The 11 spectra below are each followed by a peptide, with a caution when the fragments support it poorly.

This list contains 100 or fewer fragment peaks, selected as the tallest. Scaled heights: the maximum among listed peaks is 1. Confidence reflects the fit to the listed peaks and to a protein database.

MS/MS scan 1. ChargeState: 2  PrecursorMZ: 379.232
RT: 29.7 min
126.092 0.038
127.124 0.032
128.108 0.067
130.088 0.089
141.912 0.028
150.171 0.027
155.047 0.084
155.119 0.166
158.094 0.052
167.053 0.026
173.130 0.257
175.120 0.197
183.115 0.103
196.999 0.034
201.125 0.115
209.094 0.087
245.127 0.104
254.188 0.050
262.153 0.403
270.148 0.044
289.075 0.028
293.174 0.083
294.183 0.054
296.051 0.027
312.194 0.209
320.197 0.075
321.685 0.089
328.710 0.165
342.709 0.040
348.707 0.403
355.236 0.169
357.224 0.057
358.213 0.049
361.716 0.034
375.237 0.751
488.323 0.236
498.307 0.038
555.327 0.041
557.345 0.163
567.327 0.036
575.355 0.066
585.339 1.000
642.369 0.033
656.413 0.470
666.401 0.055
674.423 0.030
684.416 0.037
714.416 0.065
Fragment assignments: {"175.12": "y1 +R", "262.15": "y2 +S", "375.24": "y3 +I", "488.32": "y4 +L", "557.35": "y5 +S(-18.01)", "656.41": "y6 +V", "328.71": "y6 2+", "201.13": "b2 +TV", "270.15": "b3 +S(-18.01)", "158.09": "y1-NH3", "245.13": "y2-NH3", "357.22": "y3-H2O", "358.21": "y3-NH3", "320.20": "y6-NH3 2+", "183.12": "b2-H2O", "173.13": "a2"}
Call: TVS(-18.01)LISR
Reliability: leaning
Alternatives: T(-18.01)VSLISR (doubtful)
The site of the modification is ambiguous.

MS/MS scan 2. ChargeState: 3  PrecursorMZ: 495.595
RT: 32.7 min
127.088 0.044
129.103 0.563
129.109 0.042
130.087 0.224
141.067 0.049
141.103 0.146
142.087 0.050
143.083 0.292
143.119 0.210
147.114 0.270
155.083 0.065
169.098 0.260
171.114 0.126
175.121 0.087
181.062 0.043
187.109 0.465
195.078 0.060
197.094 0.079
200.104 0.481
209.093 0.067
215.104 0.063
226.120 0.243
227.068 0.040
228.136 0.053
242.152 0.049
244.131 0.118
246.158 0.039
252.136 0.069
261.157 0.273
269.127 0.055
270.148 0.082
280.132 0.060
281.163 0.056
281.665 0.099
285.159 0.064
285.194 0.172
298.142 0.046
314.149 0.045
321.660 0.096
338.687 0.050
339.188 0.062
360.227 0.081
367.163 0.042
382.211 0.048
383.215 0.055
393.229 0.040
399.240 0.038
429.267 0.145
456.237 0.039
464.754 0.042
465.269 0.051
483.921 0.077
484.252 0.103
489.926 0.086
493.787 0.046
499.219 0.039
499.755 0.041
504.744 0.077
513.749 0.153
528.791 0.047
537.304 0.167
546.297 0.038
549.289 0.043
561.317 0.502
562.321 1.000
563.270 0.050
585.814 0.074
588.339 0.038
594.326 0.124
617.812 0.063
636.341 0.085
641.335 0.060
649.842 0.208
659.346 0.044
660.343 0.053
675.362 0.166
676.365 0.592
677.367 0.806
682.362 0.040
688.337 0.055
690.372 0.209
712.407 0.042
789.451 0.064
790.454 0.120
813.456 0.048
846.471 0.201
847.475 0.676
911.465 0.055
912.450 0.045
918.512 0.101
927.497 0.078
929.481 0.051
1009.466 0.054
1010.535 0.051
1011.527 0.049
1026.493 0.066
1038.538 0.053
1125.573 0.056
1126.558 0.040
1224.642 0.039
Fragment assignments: {"147.11": "y1 +K", "261.16": "y2 +N", "360.23": "y3 +V", "588.34": "y5 +EV", "429.27": "y7 2+ +LR", "493.79": "y8 2+ +E", "537.30": "y9 2+ +S", "594.33": "y10 2+ +N", "215.10": "b2 +DV", "298.14": "b3 +T(-18.01)", "499.22": "b5 +NS", "1026.49": "b9", "513.75": "b9 2+", "129.10": "y1-H2O", "130.09": "y1-NH3", "244.13": "y2-NH3", "528.79": "y9-NH3 2+", "585.81": "y10-NH3 2+", "197.09": "b2-H2O", "280.13": "b3-H2O", "1009.47": "b9-NH3", "504.74": "b9-H2O 2+", "187.11": "a2", "270.15": "a3", "489.93": "precursor-NH3 3+", "399.24": "internal ELR"}
Call: DVT(-18.01)NSELREVVNK
Reliability: leaning
Alternatives: D(-18.01)VTNSELREVVNK (doubtful)
The site of the modification is ambiguous.

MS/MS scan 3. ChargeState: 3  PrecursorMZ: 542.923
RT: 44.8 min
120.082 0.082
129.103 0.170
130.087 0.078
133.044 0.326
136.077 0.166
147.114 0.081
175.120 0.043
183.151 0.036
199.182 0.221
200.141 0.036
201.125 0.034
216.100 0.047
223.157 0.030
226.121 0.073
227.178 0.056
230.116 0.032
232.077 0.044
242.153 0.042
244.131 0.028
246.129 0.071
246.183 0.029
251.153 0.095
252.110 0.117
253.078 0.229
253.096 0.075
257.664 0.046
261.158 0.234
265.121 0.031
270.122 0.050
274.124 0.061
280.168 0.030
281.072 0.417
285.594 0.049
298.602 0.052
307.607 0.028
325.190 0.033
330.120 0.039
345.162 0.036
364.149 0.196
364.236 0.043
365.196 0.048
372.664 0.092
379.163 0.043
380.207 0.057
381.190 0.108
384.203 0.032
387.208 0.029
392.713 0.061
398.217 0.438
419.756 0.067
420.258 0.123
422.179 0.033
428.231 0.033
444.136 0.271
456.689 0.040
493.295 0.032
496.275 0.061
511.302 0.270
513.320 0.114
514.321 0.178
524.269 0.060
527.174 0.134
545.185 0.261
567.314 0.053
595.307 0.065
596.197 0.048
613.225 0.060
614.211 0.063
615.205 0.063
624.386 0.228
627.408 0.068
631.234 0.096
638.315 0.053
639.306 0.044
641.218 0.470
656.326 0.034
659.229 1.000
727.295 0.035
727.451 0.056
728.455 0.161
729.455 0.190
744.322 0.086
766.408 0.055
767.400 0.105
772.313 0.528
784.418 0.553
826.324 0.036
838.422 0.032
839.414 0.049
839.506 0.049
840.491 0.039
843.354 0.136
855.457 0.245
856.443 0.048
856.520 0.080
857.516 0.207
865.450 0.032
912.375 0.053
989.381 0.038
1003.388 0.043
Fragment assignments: {"147.11": "y1 +K", "261.16": "y2 +N", "398.22": "y3 +H", "511.30": "y4 +L", "624.39": "y5 +L", "784.42": "y6 +C(+57.02)", "392.71": "y6 2+", "855.46": "y7 +A", "428.23": "y7 2+", "281.07": "b2 +C(+39.99)H", "444.14": "b3 +Y", "545.19": "b4 +T", "659.23": "b5 +N", "330.12": "b5 2+", "772.31": "b6 +I", "843.35": "b7 +A", "422.18": "b7 2+", "1003.39": "b8 +C(+57.02)", "129.10": "y1-H2O", "130.09": "y1-NH3", "244.13": "y2-NH3", "380.21": "y3-H2O", "381.19": "y3-NH3", "493.30": "y4-H2O", "384.20": "y6-NH3 2+", "838.42": "y7-NH3", "527.17": "b4-H2O", "641.22": "b5-H2O", "826.32": "b7-NH3", "253.08": "a2", "631.23": "a5", "744.32": "a6", "199.18": "internal LL-CO", "216.10": "internal TN", "223.16": "internal LH-CO", "227.18": "internal LL", "232.08": "internal AC(+57.02)", "246.13": "internal C(+57.02)L-CO", "251.15": "internal LH", "252.11": "internal HN", "265.12": "internal YT", "274.12": "internal C(+57.02)L", "345.16": "internal IAC(+57.02)", "364.24": "internal LLH", "365.20": "internal LHN", "379.16": "internal YTN", "387.21": "internal C(+57.02)LL", "524.27": "internal C(+57.02)LLH", "133.04": "imm(C(cam))", "136.08": "imm(Y)"}
Call: C(+39.99)HYTNIAC(+57.02)LLHNK
Reliability: leaning

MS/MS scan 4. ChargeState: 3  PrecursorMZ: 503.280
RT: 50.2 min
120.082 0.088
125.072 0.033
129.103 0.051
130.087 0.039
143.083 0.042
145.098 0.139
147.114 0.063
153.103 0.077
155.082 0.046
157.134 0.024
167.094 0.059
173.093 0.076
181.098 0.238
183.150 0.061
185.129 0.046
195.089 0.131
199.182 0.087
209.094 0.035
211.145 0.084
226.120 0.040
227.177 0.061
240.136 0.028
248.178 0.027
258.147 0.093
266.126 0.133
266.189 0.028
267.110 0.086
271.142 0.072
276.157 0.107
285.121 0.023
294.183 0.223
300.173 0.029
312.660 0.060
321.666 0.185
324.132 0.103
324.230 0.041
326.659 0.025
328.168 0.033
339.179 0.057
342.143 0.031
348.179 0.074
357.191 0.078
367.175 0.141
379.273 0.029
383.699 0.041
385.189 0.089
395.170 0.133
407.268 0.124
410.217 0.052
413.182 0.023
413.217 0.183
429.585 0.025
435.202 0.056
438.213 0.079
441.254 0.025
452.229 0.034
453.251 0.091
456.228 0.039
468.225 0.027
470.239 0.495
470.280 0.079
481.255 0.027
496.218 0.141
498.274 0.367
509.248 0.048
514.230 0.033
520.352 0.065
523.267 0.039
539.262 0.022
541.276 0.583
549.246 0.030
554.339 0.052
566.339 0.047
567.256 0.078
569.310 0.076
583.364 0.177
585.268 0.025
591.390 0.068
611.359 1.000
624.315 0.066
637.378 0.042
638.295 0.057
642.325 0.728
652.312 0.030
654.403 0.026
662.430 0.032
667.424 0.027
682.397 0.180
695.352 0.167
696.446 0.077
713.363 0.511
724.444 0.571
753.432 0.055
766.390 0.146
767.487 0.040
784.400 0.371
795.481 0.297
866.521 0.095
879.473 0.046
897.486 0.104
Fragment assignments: {"147.11": "y1 +K", "276.16": "y2 +E", "413.22": "y3 +H", "470.24": "y4 +G", "541.28": "y5 +A", "271.14": "y5 2+", "642.33": "y6 +T", "321.67": "y6 2+", "713.36": "y7 +A", "784.40": "y8 +A", "897.49": "y9 +L", "385.19": "b4", "498.27": "b5 +L", "611.36": "b6 +I", "724.44": "b7 +L", "795.48": "b8 +A", "866.52": "b9 +A", "129.10": "y1-H2O", "130.09": "y1-NH3", "258.15": "y2-H2O", "452.23": "y4-H2O", "523.27": "y5-H2O", "624.32": "y6-H2O", "312.66": "y6-H2O 2+", "695.35": "y7-H2O", "348.18": "y7-H2O 2+", "766.39": "y8-H2O", "383.70": "y8-H2O 2+", "879.47": "y9-H2O", "367.18": "b4-H2O", "470.28": "a5", "583.36": "a6", "696.45": "a7", "767.49": "a8", "143.08": "internal AA", "145.10": "internal AT-CO", "153.10": "internal T(-18.01)P-CO", "155.08": "internal AT-H2O", "157.13": "internal LA-CO", "167.09": "internal GH-CO", "173.09": "internal AT", "181.10": "internal T(-18.01)P", "183.15": "internal PL-CO", "185.13": "internal LA", "195.09": "internal GH", "199.18": "internal LI-CO", "211.15": "internal PL", "227.18": "internal LI", "266.13": "internal AGH", "267.11": "internal HE", "294.18": "internal T(-18.01)PL", "324.13": "internal GHE", "324.23": "internal PLI", "328.17": "internal FT(-18.01)P", "395.17": "internal AGHE", "407.27": "internal T(-18.01)PLI", "441.25": "internal FT(-18.01)PL", "120.08": "imm(F)"}
Call: GFT(-18.01)PLILAATAGHEK
Reliability: fairly confident
Chemical formula: C70H110N18O19; Order not shown by the fragments: G1-P4

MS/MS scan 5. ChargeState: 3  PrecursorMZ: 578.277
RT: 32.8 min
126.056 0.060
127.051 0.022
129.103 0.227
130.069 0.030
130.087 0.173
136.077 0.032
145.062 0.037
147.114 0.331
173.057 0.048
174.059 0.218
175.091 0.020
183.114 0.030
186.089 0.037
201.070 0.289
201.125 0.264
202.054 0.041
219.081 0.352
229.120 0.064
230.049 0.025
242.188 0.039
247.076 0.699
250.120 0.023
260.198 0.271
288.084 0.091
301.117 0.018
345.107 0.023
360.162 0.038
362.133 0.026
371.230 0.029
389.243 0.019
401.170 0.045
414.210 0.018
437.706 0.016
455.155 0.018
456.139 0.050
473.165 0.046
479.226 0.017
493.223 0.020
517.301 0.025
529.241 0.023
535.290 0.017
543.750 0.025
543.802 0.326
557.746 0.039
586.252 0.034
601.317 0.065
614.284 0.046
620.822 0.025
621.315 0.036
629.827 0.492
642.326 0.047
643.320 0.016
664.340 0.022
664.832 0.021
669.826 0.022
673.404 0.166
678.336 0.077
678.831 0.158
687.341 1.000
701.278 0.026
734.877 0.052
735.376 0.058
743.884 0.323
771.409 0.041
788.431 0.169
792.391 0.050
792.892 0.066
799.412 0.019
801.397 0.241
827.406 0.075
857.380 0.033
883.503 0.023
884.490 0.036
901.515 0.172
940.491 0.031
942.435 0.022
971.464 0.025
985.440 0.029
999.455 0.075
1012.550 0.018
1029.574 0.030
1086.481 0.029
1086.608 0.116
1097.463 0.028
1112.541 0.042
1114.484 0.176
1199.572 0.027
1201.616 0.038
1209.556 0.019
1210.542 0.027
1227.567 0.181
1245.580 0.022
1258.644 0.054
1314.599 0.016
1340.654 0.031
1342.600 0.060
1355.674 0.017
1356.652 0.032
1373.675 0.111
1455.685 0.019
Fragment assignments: {"147.11": "y1 +K", "260.20": "y2 +L", "389.24": "y3 +E", "517.30": "y4 +Q", "673.40": "y5 +R", "788.43": "y6 +D", "901.52": "y7 +I", "1029.57": "y8 +Q", "543.80": "y9 2+ +G", "1201.62": "y10 +D", "601.32": "y10 2+", "1258.64": "y11 +G", "629.83": "y11 2+", "1373.68": "y12 +N(+0.98)", "687.34": "y12 2+", "743.88": "y13 2+ +L", "801.40": "y14 2+ +D", "247.08": "b2 +MD", "360.16": "b3 +L", "129.10": "y1-H2O", "130.09": "y1-NH3", "242.19": "y2-H2O", "371.23": "y3-H2O", "771.41": "y6-NH3", "883.50": "y7-H2O", "884.49": "y7-NH3", "1012.55": "y8-NH3", "535.29": "y9-NH3 2+", "620.82": "y11-H2O 2+", "621.32": "y11-NH3 2+", "1355.67": "y12-H2O", "1356.65": "y12-NH3", "678.34": "y12-H2O 2+", "678.83": "y12-NH3 2+", "734.88": "y13-H2O 2+", "735.38": "y13-NH3 2+", "792.39": "y14-H2O 2+", "219.08": "a2", "145.06": "internal N(+0.98)G-CO", "173.06": "internal N(+0.98)G", "186.09": "internal GQ", "201.13": "internal DL-CO", "229.12": "internal DL", "288.08": "internal N(+0.98)GD", "301.12": "internal DGQ", "345.11": "internal N(+0.98)GDG", "401.17": "internal DLN(+0.98)G", "414.21": "internal RQE", "529.24": "internal DRQE", "792.89": "y14-H2O 2+ iso1"}
Call: MDLN(+0.98)GDGQIDRQELK
Reliability: confident
Chemical formula: C70H117N21O28S; Order not shown by the fragments: none

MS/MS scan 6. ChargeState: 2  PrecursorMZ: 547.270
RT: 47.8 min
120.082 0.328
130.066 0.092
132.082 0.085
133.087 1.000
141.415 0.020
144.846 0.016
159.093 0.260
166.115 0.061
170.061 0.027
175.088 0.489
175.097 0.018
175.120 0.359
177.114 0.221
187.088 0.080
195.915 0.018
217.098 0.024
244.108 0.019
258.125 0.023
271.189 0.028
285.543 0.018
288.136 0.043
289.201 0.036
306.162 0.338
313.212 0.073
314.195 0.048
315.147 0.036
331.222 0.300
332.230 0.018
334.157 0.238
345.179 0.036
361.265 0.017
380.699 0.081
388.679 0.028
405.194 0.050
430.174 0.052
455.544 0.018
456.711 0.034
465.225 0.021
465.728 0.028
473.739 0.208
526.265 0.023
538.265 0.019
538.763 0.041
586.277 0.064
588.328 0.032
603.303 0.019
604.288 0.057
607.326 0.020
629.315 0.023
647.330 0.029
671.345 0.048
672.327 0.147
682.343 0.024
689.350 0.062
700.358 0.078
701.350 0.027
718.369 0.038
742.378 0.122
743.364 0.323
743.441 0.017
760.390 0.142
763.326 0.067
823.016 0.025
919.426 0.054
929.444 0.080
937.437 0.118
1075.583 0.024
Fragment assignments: {"175.12": "y1 +R", "331.22": "y2 +R", "689.35": "y5 +GWD", "345.18": "y5 2+", "760.39": "y6 +A", "380.70": "y6 2+", "473.74": "y7 2+ +W", "334.16": "b2 +FW", "405.19": "b3 +A", "763.33": "b6 +GWD", "919.43": "b7 +R", "313.21": "y2-H2O", "314.20": "y2-NH3", "671.35": "y5-H2O", "672.33": "y5-NH3", "742.38": "y6-H2O", "743.36": "y6-NH3", "929.44": "y7-NH3", "465.23": "y7-NH3 2+", "306.16": "a2", "538.27": "precursor-H2O 2+", "538.76": "precursor-NH3 2+", "244.11": "internal GW", "258.13": "internal WA", "315.15": "internal WAG", "430.17": "internal AGWD", "120.08": "imm(F)", "159.09": "imm(W)"}
Call: FWAGWDRR
Reliability: confident
Chemical formula: C52H68N16O11; Order not shown by the fragments: G4-D6

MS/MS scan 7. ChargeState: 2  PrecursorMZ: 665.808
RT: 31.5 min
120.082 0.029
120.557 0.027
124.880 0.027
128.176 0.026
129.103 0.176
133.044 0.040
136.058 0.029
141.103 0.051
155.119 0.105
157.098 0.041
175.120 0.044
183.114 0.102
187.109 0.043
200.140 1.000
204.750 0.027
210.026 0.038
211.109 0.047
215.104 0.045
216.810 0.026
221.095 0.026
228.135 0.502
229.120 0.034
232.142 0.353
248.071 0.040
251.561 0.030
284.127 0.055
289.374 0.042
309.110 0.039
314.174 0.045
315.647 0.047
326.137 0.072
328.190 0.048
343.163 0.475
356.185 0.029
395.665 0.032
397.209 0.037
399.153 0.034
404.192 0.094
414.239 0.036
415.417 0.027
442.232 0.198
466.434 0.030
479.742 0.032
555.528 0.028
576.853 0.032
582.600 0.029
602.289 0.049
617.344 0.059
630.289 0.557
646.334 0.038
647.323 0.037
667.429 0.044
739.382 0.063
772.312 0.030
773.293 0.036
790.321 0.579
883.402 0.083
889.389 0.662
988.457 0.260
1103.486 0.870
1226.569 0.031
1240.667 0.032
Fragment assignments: {"175.12": "y1 +R", "232.14": "y2 +G", "404.19": "y4 +GD", "630.29": "y6 +PE", "315.65": "y6 2+", "790.32": "y7 +C(+57.02)", "395.67": "y7 2+", "889.39": "y8 +V", "988.46": "y9 +V", "1103.49": "y10 +D", "228.14": "b2 +NI", "343.16": "b3 +D", "442.23": "b4 +V", "772.31": "y7-H2O", "773.29": "y7-NH3", "211.11": "b2-NH3", "326.14": "b3-NH3", "200.14": "a2", "414.24": "a4", "187.11": "internal DV-CO", "215.10": "internal DV", "229.12": "internal ID", "284.13": "internal PEG", "314.17": "internal DVV", "328.19": "internal IDV", "399.15": "internal PEGD", "133.04": "imm(C(cam))"}
Call: NIDVVC(+57.02)PEGDGR
Reliability: confident
Chemical formula: C53H87N17O21S; Order not shown by the fragments: N1-I2, P7-E8, G9-D10

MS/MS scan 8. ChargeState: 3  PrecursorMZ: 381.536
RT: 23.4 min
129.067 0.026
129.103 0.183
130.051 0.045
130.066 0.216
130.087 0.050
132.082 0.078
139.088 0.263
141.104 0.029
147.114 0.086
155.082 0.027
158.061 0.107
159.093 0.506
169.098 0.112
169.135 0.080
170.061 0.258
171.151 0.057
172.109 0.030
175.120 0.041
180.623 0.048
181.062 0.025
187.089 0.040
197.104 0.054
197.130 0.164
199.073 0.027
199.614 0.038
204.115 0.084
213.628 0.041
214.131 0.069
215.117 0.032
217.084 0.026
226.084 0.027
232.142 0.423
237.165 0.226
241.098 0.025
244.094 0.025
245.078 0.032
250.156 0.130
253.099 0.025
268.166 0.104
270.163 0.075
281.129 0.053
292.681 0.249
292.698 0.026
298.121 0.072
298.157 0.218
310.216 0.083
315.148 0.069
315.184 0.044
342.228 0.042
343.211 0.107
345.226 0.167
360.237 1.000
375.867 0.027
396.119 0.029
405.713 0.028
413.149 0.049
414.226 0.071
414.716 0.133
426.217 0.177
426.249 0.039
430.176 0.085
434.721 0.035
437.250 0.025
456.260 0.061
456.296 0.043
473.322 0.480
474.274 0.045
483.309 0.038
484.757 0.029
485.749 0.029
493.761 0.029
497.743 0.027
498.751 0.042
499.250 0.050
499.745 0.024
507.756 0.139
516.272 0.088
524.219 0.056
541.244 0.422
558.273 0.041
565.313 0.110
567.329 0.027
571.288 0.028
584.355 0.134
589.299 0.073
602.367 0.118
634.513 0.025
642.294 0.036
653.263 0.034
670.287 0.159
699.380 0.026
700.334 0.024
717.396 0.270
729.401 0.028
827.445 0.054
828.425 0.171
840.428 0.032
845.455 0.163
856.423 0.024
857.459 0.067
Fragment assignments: {"147.11": "y1 +K", "360.24": "y3 +GR", "180.62": "y3 2+", "473.32": "y4 +L", "237.17": "y4 2+", "602.37": "y5 +E", "717.40": "y6 +D", "828.43": "y7 +Q(-17.03)", "414.72": "y7 2+", "507.76": "y8 2+ +W", "315.18": "b2 +KW", "426.22": "b3 +Q(-17.03)", "541.24": "b4 +D", "670.29": "b5 +E", "498.75": "b8 2+ +LGR", "129.10": "y1-H2O", "130.09": "y1-NH3", "342.23": "y3-H2O", "343.21": "y3-NH3", "172.11": "y3-NH3 2+", "456.30": "y4-NH3", "584.36": "y5-H2O", "292.68": "y5-H2O 2+", "699.38": "y6-H2O", "405.71": "y7-H2O 2+", "298.16": "b2-NH3", "524.22": "b4-NH3", "653.26": "b5-NH3", "642.29": "a5", "375.87": "precursor-NH3 3+", "214.13": "internal GR", "217.08": "internal DE-CO", "245.08": "internal DE", "298.12": "internal WQ(-17.03)", "413.15": "internal WQ(-17.03)D", "456.26": "internal ELGR", "159.09": "imm(W)", "499.25": "b8 2+ iso1"}
Call: KWQ(-17.03)DELGRK
Reliability: leaning

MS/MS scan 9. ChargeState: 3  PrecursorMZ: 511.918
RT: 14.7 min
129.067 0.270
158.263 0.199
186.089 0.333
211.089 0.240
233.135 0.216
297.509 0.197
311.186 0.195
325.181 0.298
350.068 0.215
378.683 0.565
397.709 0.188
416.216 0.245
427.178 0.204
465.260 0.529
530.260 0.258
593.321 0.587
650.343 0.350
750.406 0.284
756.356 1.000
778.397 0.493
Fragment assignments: {"416.22": "y4", "530.26": "y6 +GG", "756.36": "y8 +PE", "378.68": "y8 2+", "311.19": "b3 +RGP", "465.26": "b5 +PG", "233.14": "b5 2+", "593.32": "b6 +Q", "650.34": "b7 +G", "778.40": "b8 +Q", "750.41": "a8", "186.09": "internal GQ"}
Call: RGPPGQGQPEGGPN(+0.98)GK
Reliability: leaning

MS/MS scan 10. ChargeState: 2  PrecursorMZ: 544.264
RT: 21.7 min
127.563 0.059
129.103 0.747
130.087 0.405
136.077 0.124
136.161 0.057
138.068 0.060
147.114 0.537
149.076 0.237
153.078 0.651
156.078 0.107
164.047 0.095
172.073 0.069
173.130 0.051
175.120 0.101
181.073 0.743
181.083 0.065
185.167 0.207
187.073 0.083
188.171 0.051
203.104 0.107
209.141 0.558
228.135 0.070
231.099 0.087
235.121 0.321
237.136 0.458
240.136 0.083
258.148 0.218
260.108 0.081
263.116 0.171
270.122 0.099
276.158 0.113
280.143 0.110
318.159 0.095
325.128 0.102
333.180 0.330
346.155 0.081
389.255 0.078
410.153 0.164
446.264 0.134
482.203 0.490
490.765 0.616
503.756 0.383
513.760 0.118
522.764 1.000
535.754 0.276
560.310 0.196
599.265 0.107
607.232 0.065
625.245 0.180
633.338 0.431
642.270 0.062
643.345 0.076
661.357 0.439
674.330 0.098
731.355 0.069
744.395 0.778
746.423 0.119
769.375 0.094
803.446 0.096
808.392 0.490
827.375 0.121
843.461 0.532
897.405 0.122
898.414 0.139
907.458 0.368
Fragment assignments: {"147.11": "y1 +K", "276.16": "y2 +E", "333.18": "y3 +G", "446.26": "y4 +L", "560.31": "y5 +N", "661.36": "y6 +T", "808.39": "y7 +M(+15.99)", "907.46": "y8 +V", "181.07": "b1 +(+43.01)-H", "280.14": "b2 +V", "642.27": "b5 +M(+15.99)TN", "129.10": "y1-H2O", "130.09": "y1-NH3", "258.15": "y2-H2O", "643.35": "y6-H2O", "744.40": "y7-CH4SO", "843.46": "y8-CH4SO", "625.25": "b5-NH3", "153.08": "a1", "535.75": "precursor-NH3 2+"}
Call: (+43.01)-HVM(+15.99)TNLGEK
Reliability: fairly confident
Chemical formula: C44H74N14O16S; Order not shown by the fragments: none

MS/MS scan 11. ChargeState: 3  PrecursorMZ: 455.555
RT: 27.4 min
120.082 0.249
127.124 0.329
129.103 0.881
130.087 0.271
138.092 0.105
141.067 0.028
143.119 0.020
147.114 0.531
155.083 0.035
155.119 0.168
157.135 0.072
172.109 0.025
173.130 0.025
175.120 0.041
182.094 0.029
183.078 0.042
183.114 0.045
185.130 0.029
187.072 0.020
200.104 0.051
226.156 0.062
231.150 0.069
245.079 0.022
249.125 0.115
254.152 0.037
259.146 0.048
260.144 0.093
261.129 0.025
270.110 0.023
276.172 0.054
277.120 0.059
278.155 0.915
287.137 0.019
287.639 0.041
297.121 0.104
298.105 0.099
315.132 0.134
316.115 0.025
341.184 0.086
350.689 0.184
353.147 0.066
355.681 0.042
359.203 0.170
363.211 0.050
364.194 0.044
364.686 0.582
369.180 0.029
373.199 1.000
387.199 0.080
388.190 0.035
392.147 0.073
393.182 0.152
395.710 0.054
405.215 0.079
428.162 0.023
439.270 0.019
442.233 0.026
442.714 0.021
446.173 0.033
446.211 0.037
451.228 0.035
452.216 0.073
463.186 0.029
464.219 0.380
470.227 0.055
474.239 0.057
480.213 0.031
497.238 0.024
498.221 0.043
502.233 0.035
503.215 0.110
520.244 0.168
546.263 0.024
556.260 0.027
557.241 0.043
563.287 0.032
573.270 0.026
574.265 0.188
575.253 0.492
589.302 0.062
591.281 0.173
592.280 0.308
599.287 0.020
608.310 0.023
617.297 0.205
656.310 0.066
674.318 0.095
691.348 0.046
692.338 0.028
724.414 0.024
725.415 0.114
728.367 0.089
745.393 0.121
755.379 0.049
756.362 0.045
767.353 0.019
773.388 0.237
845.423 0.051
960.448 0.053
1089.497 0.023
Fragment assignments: -
Call: not identified

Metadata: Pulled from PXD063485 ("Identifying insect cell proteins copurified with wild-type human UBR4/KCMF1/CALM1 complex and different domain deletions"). The sample derives from Trichoplusia ni. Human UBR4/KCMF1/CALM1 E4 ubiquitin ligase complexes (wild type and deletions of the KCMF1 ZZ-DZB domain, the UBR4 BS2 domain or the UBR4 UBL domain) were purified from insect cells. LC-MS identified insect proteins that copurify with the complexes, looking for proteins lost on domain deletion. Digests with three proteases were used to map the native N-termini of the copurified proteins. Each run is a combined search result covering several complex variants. Recorded for this sample: strain: High Five cells; material: purified recombinant human UBR4/KCMF1/CALM1 complex with copurified insect proteins; extract: HisTrap affinity and size-exclusion purification. Proteolysis: trypsin. Spectra were recorded on Orbitrap Exploris 480 using HCD fragmentation.